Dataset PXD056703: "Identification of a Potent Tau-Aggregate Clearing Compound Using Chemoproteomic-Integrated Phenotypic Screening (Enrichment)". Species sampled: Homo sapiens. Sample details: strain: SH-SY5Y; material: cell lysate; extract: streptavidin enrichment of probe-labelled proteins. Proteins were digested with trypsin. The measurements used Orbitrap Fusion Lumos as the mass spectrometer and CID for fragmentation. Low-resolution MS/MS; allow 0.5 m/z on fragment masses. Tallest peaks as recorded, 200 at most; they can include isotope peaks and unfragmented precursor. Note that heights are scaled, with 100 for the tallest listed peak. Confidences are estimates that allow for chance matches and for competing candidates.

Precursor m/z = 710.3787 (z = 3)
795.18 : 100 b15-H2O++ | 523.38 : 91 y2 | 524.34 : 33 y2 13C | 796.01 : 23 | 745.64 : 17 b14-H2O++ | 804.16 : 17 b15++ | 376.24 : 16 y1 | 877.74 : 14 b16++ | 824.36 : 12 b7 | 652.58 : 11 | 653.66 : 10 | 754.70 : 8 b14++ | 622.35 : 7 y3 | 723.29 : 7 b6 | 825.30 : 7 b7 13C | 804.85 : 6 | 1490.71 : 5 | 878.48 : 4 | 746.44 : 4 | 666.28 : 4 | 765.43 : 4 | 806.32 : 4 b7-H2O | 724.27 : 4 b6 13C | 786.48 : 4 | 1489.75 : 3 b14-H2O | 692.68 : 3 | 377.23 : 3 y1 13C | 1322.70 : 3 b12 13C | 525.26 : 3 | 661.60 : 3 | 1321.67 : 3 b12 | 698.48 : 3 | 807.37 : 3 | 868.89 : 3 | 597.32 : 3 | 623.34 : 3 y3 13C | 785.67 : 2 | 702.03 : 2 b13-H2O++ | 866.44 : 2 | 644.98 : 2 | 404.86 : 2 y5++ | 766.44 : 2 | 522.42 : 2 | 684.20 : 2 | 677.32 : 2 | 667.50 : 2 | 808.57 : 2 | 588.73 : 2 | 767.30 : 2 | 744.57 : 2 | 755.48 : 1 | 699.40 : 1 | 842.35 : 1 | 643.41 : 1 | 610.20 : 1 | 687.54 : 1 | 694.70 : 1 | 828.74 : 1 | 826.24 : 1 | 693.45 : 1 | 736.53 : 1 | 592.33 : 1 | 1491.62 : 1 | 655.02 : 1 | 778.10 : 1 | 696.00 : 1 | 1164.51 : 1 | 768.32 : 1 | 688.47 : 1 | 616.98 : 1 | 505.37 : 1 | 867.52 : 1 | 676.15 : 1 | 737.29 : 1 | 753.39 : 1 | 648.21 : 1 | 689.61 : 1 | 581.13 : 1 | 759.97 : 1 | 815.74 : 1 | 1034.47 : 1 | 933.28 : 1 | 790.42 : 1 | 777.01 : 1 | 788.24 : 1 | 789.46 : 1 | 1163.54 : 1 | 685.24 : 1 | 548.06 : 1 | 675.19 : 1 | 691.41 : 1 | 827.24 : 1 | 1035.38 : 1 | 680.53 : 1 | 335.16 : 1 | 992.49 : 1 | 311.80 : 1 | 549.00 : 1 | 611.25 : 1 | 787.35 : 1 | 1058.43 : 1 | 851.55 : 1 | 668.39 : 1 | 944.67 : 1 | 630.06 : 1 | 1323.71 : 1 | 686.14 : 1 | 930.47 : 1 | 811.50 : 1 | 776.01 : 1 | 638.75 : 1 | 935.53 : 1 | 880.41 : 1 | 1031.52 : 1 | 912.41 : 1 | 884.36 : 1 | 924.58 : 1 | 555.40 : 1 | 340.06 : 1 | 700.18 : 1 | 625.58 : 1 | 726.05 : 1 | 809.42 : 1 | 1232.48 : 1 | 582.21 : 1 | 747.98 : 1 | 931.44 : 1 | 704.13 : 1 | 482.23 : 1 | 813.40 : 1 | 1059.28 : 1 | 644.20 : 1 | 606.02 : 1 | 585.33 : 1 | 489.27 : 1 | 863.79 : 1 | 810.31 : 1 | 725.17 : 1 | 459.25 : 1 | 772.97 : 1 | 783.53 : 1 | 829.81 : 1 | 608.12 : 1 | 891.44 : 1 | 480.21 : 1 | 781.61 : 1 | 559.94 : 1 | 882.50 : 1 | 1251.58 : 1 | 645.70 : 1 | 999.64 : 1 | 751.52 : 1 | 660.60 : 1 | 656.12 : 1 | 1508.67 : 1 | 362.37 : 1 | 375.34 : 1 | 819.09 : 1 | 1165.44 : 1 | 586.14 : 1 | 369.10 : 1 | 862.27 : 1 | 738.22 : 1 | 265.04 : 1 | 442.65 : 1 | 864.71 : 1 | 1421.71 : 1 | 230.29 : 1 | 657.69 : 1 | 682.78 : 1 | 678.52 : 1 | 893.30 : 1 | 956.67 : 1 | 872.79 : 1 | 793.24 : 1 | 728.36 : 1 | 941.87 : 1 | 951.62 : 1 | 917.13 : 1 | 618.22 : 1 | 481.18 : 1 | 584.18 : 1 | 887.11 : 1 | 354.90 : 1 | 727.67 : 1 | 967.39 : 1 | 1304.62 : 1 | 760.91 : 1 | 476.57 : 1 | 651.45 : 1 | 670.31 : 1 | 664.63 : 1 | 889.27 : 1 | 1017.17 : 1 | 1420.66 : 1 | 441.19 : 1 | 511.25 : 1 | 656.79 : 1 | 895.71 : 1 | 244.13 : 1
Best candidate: TYTDELTPIESAVSVFK[+229.1629] (0.99)
Molecular formula: C94[13C]4H154N19[15N]O32 | Calculated mass: 2128.1143 Da | Intensity explained: 60% | Bond coverage: 6 of 16 | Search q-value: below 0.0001 | Order not fixed by the main ion series: T1-L6, P8-A12, V13-S14